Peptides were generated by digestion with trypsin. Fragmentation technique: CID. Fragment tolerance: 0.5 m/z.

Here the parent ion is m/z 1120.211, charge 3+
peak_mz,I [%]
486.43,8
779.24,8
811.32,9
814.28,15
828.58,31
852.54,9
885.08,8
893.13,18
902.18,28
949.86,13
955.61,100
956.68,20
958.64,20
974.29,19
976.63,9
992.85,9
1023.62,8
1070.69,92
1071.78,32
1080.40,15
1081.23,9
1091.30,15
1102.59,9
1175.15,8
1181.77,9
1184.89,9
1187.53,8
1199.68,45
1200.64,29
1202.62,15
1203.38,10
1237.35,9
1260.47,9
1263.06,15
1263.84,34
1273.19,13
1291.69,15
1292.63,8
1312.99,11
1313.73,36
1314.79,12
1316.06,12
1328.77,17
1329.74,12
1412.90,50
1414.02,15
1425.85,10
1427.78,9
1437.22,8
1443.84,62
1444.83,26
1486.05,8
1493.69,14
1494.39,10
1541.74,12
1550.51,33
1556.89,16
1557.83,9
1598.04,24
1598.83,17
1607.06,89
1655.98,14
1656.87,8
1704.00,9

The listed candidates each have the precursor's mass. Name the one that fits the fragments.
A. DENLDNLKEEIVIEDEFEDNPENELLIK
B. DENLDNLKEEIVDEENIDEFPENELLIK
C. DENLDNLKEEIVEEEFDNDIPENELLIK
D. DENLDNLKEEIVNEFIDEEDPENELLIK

DENLDNLKEEIVNEFIDEEDPENELLIK, choice D. How many b and y ions match? 24 for A, 24 for B, 21 for C and 27 for D.

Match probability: 0.99
Fragment ions: 486.43 is y4, 779.24 is y13^2, 828.58 is b14^2, 852.54 is y14^2, 893.13 is b15-H2O^2, 902.18 is b15^2, 955.61 is y8, 956.68 is y8 M+1, 958.64 is b16^2, 974.29 is y16^2, 1023.62 is y17^2, 1070.69 is y9, 1071.78 is y9 M+1, 1080.40 is y18^2 or b18^2, 1181.77 is y10-H2O, 1199.68 is y10, 1202.62 is b20^2, 1273.19 is y21^2, 1313.73 is b11, 1314.79 is b11 M+1, 1328.77 is y11, 1412.90 is b12, 1414.02 is b12 M+1, 1425.85 is y12-H2O, 1437.22 is b24^2, 1443.84 is y12, 1444.83 is y12 M+1, 1493.69 is b25^2, 1550.51 is b26^2, 1556.89 is y13, 1598.04 is b27-H2O^2, 1607.06 is b27^2, 1655.98 is b14, 1656.87 is b14 M+1, 1704.00 is y14